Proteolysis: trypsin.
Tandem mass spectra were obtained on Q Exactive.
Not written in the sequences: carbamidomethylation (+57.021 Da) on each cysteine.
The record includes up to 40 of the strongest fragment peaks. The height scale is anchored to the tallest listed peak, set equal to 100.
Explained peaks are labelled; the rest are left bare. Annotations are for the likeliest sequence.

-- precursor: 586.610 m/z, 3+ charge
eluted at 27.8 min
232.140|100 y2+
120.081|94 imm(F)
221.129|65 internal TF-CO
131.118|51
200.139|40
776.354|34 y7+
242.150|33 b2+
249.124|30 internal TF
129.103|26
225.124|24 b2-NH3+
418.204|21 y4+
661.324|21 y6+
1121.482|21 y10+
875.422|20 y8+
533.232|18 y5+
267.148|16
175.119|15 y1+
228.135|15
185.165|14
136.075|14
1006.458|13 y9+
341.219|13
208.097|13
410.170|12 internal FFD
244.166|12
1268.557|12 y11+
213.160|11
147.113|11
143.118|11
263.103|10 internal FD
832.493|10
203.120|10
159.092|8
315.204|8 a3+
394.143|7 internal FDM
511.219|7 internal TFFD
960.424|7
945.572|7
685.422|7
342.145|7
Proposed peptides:
* IQTFFDMVDKDADGR (prob. 99%)
PTMs: none
Formula: C76H116N20O26S
Calculated mass: 1756.8090 Da
Explained intensity: 65%
Bond coverage: 11 of 14
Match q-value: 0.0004
Observed mass: 1756.808 Da
Residues whose order the peaks leave open: I1-Q2, T3-F4, A12-D13